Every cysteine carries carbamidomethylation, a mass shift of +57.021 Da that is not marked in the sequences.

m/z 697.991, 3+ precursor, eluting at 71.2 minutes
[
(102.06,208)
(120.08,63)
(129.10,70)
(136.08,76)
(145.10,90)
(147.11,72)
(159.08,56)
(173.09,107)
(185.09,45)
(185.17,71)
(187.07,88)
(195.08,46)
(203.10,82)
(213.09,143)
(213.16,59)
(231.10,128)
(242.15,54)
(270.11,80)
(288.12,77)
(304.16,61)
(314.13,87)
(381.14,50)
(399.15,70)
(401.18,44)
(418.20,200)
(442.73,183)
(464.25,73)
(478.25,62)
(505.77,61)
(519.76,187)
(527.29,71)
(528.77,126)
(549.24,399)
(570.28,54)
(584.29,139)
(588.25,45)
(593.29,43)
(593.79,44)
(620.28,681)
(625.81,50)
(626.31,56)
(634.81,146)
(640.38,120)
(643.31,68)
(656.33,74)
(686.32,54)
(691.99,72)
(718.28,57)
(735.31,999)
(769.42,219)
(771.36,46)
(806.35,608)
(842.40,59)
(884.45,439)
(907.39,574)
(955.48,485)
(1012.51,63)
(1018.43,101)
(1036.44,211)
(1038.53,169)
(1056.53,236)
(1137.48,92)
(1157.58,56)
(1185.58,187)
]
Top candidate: LQRELEDATETADAMNRE, probability 99%
PTMs: none
Elemental formula: C83H138N26O35S
Monoisotopic mass: 2090.9539 Da
Bonds covered: 14 of 17
Protein: Myosin-9 (MYH9, P35579)
Position in protein: 1896-1913
Protein's organism: Homo sapiens
Measured neutral mass: 2090.951 Da
Order taken from the database: L1-Q2, R3-E4, R17-E18
Fragment matches: 102.06 imm E, 145.10 int. AT-28, 159.08 int. DA-28, 173.09 int. AT, 187.07 int. DA, 203.10 int. TE-28, 213.09 int. TE-18, 231.10 int. TE, 242.15 b2, 270.11 int. DAT-18, 288.12 int. DAT, 304.16 y2, 401.18 y3-17, 418.20 y3, 442.73 b7^2, 478.25 b8^2, 519.76 b9-18^2, 527.29 b4, 528.77 b9^2, 549.24 y4, 584.29 b10-18^2, 593.29 b10^2, 593.79 b10^2 13C, 620.28 y5, 634.81 b11-18^2, 640.38 b5, 691.99 precursor-18^3, 718.28 y6-17, 735.31 y6, 769.42 b6, 806.35 y7, 884.45 b7, 907.39 y8, 955.48 b8, 1018.43 y9-18, 1036.44 y9, 1038.53 b9-18, 1056.53 b9, 1137.48 y10, 1157.58 a10, 1185.58 b10

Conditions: Origin (species): Homo sapiens. Recorded for this sample: method: Q Exactive, LC-MS/MS. MS/MS fragmentation: HCD.